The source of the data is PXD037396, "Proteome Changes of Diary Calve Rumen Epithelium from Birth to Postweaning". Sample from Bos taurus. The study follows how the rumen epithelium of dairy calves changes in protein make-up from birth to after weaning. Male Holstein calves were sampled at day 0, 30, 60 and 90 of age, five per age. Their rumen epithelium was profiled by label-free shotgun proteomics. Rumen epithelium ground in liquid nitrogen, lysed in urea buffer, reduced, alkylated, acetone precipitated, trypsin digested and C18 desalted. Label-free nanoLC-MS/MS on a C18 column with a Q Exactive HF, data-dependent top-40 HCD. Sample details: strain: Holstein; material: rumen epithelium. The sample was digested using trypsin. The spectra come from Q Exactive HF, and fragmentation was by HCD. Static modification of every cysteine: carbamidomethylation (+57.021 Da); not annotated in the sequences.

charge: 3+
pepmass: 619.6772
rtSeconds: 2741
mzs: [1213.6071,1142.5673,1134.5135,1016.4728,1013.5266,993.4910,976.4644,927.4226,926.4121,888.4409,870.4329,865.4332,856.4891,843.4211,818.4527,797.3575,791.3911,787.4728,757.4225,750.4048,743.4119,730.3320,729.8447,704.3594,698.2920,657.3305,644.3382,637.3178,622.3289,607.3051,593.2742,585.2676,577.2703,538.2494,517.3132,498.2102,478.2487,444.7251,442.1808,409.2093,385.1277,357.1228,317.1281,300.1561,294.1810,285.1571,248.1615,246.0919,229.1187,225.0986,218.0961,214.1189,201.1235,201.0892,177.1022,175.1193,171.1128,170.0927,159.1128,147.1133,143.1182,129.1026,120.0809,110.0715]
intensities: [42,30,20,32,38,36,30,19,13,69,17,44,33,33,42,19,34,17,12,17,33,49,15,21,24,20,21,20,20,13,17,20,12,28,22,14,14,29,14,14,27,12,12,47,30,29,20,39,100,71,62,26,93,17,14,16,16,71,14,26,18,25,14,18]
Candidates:
1. GKLDMVVLLPSGSADNLK (0.90)
Theoretical neutral mass: 1856.0077 Da | Mass error: +1.1 ppm | Share of listed intensity explained: 17% | Species: Bos taurus | Measured neutral mass: 1856.010 Da | Order not shown by the fragments: G1-V6, G12-L17
Fragment ions:
  129.1026 y1-H2O
  147.1133 y1
  444.7251 y9^2
  644.3382 b6
  704.3594 y7
  743.4119 b7
  791.3911 y8
  856.4891 b8
  870.4329 y9-H2O
  888.4409 y9
Likely interfering peptide: NMQDLVEDFK, 2+, precursor 619.79. Ions: b2 246.0919, y2 294.1810, y3 409.2093, y4 538.2494, y5 637.3178, y6 750.4048, y7 865.4332, y8 993.4910